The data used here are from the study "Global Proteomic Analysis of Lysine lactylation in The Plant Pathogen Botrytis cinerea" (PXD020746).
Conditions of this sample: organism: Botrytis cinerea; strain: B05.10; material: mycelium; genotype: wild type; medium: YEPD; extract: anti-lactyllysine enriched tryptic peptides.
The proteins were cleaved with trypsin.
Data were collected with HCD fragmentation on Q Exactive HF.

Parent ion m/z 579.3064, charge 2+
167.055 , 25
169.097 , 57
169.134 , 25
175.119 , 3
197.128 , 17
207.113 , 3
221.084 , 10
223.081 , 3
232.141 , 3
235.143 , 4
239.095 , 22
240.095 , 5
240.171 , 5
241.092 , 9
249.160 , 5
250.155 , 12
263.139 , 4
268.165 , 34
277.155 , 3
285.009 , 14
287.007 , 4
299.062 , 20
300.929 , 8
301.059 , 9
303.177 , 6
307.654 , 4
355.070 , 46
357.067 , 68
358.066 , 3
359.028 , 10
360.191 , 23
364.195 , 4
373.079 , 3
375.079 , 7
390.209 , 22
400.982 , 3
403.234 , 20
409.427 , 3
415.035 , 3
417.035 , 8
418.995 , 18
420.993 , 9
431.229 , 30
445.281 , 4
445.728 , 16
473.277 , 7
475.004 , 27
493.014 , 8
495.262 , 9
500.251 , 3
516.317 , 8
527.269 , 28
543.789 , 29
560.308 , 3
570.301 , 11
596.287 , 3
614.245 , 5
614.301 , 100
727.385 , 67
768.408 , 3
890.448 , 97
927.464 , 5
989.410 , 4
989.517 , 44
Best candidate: APVYISHSAGR
Conf.: high, 99%
Chemical formula: C51H80N16O15
Precursor error: -0.6 ppm
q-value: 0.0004
Stretches of unproven order: none
Peaks accounted for:
m/z 169.10: b2
m/z 169.13: int. PV-CO
m/z 175.12: y1
m/z 197.13: int. PV
m/z 232.14: y2
m/z 235.14: int. VY-CO
m/z 240.17: a3
m/z 249.16: int. YI-CO
m/z 250.16: b3-H2O
m/z 263.14: int. VY
m/z 268.17: b3
m/z 277.16: int. YI
m/z 303.18: y3
m/z 307.65: y6²⁺
m/z 360.19: int. PVY
m/z 364.20: y7²⁺
m/z 390.21: y4
m/z 403.23: a4
m/z 431.23: b4
m/z 445.73: y8²⁺
m/z 473.28: int. PVYI
m/z 495.26: y9²⁺
m/z 527.27: y5
m/z 543.79: y10²⁺
m/z 560.31: int. PVYIS
m/z 570.30: p-H2O²⁺
m/z 596.29: y6-H2O
m/z 614.30: y6
m/z 727.39: y7
m/z 768.41: b7
m/z 890.45: y8
m/z 989.52: y9